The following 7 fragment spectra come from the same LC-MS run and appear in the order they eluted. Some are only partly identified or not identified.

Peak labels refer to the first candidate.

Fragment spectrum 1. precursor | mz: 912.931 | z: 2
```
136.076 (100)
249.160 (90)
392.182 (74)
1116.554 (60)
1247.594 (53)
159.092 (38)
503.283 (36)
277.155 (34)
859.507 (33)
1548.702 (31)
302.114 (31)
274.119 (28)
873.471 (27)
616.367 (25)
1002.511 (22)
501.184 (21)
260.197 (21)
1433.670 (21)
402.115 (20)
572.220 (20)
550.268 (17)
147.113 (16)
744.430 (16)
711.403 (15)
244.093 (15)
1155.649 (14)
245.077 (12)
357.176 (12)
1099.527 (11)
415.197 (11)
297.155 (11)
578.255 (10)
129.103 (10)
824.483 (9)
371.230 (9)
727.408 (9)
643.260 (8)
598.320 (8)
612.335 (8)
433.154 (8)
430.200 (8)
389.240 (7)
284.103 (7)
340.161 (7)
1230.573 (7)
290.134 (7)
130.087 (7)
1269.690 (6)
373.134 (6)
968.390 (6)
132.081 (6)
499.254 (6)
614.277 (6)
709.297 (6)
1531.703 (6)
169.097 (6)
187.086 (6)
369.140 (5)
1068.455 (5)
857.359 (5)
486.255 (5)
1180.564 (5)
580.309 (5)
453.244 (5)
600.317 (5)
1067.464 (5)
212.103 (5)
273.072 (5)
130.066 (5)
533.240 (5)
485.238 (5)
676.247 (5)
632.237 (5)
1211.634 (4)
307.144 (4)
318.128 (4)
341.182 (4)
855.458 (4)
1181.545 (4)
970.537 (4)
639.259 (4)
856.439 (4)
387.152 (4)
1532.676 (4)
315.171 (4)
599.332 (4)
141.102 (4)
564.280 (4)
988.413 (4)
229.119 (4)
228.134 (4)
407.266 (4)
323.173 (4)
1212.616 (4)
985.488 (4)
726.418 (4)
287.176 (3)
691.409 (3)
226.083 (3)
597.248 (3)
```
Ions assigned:
147.11: y1 +K
260.20: y2 +L
389.24: y3 +E
503.28: y4 +N
616.37: y5 +L
744.43: y6 +Q
873.47: y7 +E
1002.51: y8 +E
1116.55: y9 +N
1247.59: y10 +M
1433.67: y11 +W
1548.70: y12 +D
277.16: b2 +YL
392.18: b3 +D
709.30: b5 +WM
129.10: y1-H2O
130.09: y1-NH3
371.23: y3-H2O
486.26: y4-NH3
726.42: y6-H2O
855.46: y7-H2O
856.44: y7-NH3
985.49: y8-NH3
1099.53: y9-NH3
550.27: y9-NH3(2+)
1230.57: y10-NH3
249.16: a2
226.08: internal-NE-H2O
228.13: internal-LN
229.12: internal-LD
244.09: internal-NE
274.12: internal-DW-CO
290.13: internal-WM-CO
302.11: internal-DW
318.13: internal-WM
357.18: internal-LNE
369.14: internal-EEQ-H2O
373.13: internal-NEE
387.15: internal-EEQ
415.20: internal-LDW
433.15: internal-DWM
485.24: internal-EQLN
136.08: imm(Y)
159.09: imm(W)
Interpretation: YLDWMNEEQLNELK (almost certain)
PTMs: none
Chemical formula: C81H121N19O27S
Measured neutral mass: 1823.847 Da
Likely interfering peptide: VPAATSAIITNDGVGVNPAQPAGNIFLK, charge 3, m/z 912.50; its peaks: y3 407.27, b7 598.32, y6 691.41, b8 711.40, b9 824.48, y8 859.51, y11 1155.65, b13 1211.63, y12 1269.69

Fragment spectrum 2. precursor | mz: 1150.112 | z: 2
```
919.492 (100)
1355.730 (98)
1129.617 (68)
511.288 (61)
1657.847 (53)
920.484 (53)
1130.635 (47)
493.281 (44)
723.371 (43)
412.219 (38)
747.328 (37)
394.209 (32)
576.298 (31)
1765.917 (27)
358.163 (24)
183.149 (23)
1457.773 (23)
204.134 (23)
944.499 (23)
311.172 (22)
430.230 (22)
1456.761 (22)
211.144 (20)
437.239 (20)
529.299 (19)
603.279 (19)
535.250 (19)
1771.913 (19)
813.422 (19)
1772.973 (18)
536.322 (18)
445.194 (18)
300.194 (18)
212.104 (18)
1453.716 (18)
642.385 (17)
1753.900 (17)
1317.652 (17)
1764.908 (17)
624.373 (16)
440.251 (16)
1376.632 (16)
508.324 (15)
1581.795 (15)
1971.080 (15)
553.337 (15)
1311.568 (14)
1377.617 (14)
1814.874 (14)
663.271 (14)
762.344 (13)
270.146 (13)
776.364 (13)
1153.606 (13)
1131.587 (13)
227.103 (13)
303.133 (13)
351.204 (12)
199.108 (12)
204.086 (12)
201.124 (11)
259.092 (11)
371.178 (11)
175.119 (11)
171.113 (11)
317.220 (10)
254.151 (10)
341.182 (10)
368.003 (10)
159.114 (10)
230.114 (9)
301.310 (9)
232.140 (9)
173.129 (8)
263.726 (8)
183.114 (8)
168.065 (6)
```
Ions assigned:
204.13: y2 +GK
317.22: y3 +I
576.30: y6 +GSD
723.37: y7 +F
919.49: y9 +PV
1129.62: y11 +PL
1355.73: y13 +PE
1456.76: y14 +T
1657.85: y16 +SN
230.11: b3 +AAS
430.23: b5 +VT
529.30: b6 +V
642.39: b7 +I
944.50: b10 +SNT
300.19: y3-NH3
1753.90: y17-NH3
212.10: b3-H2O
311.17: b4-H2O
412.22: b5-H2O
511.29: b6-H2O
624.37: b7-H2O
171.11: internal-IG
173.13: internal-VT-CO
183.11: internal-VT-H2O
183.15: internal-PL-CO
199.11: internal-TP
201.12: internal-VT
211.14: internal-PL
227.10: internal-PE
303.13: internal-SNT
437.24: internal-PEPL
603.28: internal-PVFGSD
1457.77: y14+i
Interpretation: AASVTVISNTPEPLPVFGSDIGK (almost certain)
PTMs: none
Chemical formula: C103H167N25O34
Measured neutral mass: 2298.209 Da

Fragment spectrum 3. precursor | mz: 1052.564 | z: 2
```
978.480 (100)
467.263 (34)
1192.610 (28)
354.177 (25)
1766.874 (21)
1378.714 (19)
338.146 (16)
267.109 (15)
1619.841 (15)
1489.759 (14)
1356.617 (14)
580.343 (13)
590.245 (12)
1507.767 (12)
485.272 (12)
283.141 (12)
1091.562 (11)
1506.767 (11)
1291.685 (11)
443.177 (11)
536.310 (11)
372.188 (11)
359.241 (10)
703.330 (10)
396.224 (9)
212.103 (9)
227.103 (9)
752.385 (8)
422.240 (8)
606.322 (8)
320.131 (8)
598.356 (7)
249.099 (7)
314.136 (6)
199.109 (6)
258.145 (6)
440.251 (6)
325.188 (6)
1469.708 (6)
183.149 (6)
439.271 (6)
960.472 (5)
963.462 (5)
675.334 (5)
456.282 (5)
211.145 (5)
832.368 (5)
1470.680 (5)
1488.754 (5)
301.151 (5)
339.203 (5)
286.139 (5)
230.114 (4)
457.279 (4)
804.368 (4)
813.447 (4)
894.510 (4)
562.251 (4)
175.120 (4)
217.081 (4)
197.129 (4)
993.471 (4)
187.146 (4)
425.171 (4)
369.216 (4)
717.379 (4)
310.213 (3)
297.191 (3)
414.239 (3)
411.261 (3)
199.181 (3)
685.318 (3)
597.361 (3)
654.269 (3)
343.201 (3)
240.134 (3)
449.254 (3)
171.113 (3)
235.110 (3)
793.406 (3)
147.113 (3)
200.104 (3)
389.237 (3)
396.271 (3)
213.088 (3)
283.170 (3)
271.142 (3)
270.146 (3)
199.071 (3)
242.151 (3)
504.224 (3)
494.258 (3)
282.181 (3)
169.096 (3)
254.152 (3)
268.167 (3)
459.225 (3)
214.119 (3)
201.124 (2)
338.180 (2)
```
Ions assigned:
147.11: y1 +K
389.24: y3 +IE
536.31: y4 +F
752.39: y6 +SE
978.48: y8 +PE
1091.56: y9 +I
1192.61: y10 +T
1291.69: y11 +V
1378.71: y12 +S
1506.77: y13 +Q
1619.84: y14 +L
214.12: b3 +AAA
271.14: b4 +G
372.19: b5 +T
485.27: b6 +I
598.36: b7 +L
813.45: b9 +QS
258.15: y2-H2O
960.47: y8-H2O
1488.75: y13-H2O
1489.76: y13-NH3
354.18: b5-H2O
467.26: b6-H2O
580.34: b7-H2O
894.51: b10-H2O
457.28: a6
183.15: internal-IP-CO
199.07: internal-ES-H2O
199.11: internal-PE-CO
200.10: internal-AAG
201.12: internal-VT
211.15: internal-IP
212.10: internal-AGT-H2O
217.08: internal-ES
227.10: internal-PE
230.11: internal-AGT
242.15: internal-LQ
301.15: internal-AAGT
314.14: internal-PES
343.20: internal-AGTI
411.26: internal-VTIP
443.18: internal-PESE
456.28: internal-TILQ
590.25: internal-PESEF
703.33: internal-PESEFI
1507.77: y13+i
Interpretation: AAAGTILQSVTIPESEFIEK (almost certain)
PTMs: none
Chemical formula: C94H154N22O32
Measured neutral mass: 2103.113 Da

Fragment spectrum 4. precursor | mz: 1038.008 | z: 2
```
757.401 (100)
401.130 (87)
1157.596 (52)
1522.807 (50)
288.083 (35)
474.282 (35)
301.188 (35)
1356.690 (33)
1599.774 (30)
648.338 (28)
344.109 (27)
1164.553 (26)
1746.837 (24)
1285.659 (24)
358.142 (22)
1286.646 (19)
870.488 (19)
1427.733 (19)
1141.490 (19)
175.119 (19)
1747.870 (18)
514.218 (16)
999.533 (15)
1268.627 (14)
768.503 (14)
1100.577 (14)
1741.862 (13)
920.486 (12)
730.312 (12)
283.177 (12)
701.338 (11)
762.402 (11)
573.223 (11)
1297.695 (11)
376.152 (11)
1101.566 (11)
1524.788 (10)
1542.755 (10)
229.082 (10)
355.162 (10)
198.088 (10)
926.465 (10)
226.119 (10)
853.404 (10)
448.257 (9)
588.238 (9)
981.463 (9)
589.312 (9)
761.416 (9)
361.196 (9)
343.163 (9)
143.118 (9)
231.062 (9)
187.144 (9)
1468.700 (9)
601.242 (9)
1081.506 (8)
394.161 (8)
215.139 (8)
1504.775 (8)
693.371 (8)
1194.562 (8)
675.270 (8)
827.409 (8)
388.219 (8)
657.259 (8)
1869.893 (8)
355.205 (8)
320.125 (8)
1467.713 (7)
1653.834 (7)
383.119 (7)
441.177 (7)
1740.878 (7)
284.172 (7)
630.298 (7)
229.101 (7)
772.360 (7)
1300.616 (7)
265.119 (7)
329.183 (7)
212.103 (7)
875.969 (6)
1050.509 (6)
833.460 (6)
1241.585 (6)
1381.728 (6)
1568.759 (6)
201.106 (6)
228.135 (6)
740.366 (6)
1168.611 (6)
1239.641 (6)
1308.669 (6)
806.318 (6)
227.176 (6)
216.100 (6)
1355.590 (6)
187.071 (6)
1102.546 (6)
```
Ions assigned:
175.12: y1 +R
361.20: y2 +W
474.28: y3 +I
589.31: y4 +D
757.40: y6 +PA
870.49: y7 +I
999.53: y8 +E
1100.58: y9 +T
1157.60: y10 +G
1285.66: y11 +Q
1356.69: y12 +A
1427.73: y13 +A
1542.76: y14 +D
1599.77: y15 +G
1746.84: y16 +F
216.10: b3 +GTG
329.18: b4 +I
740.37: y6-NH3
1268.63: y11-NH3
198.09: b3-H2O
630.30: b7-H2O
701.34: b8-H2O
772.36: b9-H2O
1300.62: b14-H2O
1468.70: b16-H2O
301.19: a4
320.13: internal-FGD
Interpretation: GTGIFGDAAQGTEIPADIWR (highly likely)
PTMs: none
Chemical formula: C92H139N25O30
Measured neutral mass: 2074.001 Da
Likely interfering peptide: SC[Carbamidomethyl]GTAC[Carbamidomethyl]EPTC[Carbamidomethyl]QNPNPQVC[Carbamidomethyl]TLQC[Carbamidomethyl]ILNVC[Carbamidomethyl]QC[Carbamidomethyl]SQGFVR, charge 4, m/z 1036.70; its peaks: y6 693.37, y7 853.40, y8 981.46, y9 1141.49

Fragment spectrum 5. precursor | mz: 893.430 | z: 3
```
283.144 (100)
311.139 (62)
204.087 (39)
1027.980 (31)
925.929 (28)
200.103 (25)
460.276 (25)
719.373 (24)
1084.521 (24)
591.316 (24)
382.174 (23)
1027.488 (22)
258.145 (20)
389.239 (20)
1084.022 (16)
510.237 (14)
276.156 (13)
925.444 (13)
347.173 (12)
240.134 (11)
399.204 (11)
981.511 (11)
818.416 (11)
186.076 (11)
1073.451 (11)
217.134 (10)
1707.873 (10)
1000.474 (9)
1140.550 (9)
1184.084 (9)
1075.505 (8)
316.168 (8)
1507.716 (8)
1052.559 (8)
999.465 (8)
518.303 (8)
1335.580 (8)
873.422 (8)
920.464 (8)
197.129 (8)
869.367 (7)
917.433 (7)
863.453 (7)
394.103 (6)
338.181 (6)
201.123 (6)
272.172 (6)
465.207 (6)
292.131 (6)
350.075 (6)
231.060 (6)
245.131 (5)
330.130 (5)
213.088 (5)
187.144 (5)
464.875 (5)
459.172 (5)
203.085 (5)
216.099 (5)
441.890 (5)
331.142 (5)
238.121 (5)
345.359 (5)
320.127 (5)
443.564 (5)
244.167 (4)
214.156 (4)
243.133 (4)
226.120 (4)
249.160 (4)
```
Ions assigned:
276.16: y2 +EK
389.24: y3 +L
460.28: y4 +A
591.32: y5 +M
719.37: y6 +Q
981.51: y8 +YV
311.14: b2 +YF
382.17: b3 +A
510.24: b4 +Q
258.15: y2-H2O
917.43: y15-H2O(2+)
1140.55: y19-NH3(2+)
283.14: a2
292.13: internal-GFS
316.17: internal-MAL
331.14: internal-QMA
347.17: internal-FAQ
Interpretation: YFAQIGFSQQHM[Oxidation]DKYVQMALEK (highly likely)
PTMs: oxidation on M12
Chemical formula: C121H180N30O35S2
Measured neutral mass: 2677.268 Da

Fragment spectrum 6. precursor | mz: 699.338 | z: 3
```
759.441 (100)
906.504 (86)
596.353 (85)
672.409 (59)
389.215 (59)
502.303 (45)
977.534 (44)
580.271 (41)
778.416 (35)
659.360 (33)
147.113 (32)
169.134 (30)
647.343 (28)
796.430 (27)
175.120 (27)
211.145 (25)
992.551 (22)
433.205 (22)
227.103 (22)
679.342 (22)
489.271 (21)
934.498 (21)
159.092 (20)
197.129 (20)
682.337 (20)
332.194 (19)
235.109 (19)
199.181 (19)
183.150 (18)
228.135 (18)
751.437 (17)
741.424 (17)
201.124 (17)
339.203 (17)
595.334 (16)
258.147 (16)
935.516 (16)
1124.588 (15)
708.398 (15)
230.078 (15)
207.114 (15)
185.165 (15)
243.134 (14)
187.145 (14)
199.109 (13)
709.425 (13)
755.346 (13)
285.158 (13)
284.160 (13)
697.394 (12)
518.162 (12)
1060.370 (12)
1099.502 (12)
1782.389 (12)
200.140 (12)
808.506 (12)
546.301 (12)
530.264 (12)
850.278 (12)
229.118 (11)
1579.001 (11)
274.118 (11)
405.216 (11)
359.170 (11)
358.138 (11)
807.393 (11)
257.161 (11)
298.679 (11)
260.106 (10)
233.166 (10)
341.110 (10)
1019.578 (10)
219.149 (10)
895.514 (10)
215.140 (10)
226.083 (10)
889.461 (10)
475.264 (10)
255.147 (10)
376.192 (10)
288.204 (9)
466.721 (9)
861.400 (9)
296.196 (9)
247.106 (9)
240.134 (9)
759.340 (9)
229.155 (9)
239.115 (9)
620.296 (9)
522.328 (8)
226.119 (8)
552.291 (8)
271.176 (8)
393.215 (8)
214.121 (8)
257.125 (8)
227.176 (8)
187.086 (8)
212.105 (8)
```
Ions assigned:
147.11: y1 +K
332.19: y3 +GQ
389.22: y4 +G
502.30: y5 +L
672.41: y7 +GL
759.44: y8 +S
906.50: y9 +F
1019.58: y10 +L
230.08: b2 +DN
358.14: b3 +Q
518.16: b4 +C[Carbamidomethyl]
850.28: b8
257.16: y2-H2O
258.15: y2-NH3
741.42: y8-H2O
889.46: y9-NH3
341.11: b3-NH3
1060.37: b11-NH3
228.14: internal-GGL
285.16: internal-GGLG
405.22: internal-GLFS
Interpretation: DNQC[Carbamidomethyl]MSGGLGGLFSGLLGGQK (almost certain)
PTMs: carbamidomethylation on C4
Chemical formula: C87H142N26O30S2
Measured neutral mass: 2094.992 Da
Likely interfering peptide: GMAMNLDVDNVGVVVFGNDK, charge 3, m/z 698.67; its peaks: b3 260.11, y4 433.21, y5 580.27, y6 679.34, y7 778.42, y9 934.50

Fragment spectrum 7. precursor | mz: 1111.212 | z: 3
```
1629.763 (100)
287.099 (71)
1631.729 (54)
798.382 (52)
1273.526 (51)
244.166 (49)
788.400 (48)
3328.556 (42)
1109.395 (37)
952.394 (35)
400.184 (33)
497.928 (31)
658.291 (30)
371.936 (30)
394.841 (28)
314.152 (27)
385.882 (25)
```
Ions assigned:
244.17: y2 +PK
1629.76: y14
287.10: b3 +DNG
400.18: b4 +I
788.40: b8
658.29: b7-NH3
Interpretation: DNGIFGAIPTGAASMVTVPAGVDC[Carbamidomethyl]TYFFDIPK (about even)
Measured neutral mass: 3330.614 Da

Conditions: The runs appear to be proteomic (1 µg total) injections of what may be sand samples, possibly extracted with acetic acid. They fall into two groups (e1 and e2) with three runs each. Peptides were generated by digestion with trypsin. MS/MS fragmentation: HCD.